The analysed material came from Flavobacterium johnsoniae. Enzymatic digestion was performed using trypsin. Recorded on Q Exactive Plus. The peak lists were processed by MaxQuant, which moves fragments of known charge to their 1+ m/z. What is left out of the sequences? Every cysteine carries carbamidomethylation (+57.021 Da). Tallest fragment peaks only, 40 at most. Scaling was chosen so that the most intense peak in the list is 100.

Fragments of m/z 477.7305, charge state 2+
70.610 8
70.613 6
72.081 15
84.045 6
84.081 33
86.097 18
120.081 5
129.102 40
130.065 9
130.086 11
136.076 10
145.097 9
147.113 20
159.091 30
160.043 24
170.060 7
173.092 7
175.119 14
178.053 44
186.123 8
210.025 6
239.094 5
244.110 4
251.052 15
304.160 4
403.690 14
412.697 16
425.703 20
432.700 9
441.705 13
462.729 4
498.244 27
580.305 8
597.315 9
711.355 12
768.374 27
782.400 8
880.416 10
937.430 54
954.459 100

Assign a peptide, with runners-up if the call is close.
WGNVGHER [99%]

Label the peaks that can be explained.
72.081: Imm-V
84.045: Imm-E-H2O
159.091: Imm-W
175.119: y1
244.110: b2
304.160: y2
498.244: y4
597.315: y5
711.355: y6
768.374: y7
954.459: p

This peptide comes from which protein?
S1/P1 Nuclease (SAMN05444388_110104, A0A1M5SRC4), residues 20 to 27.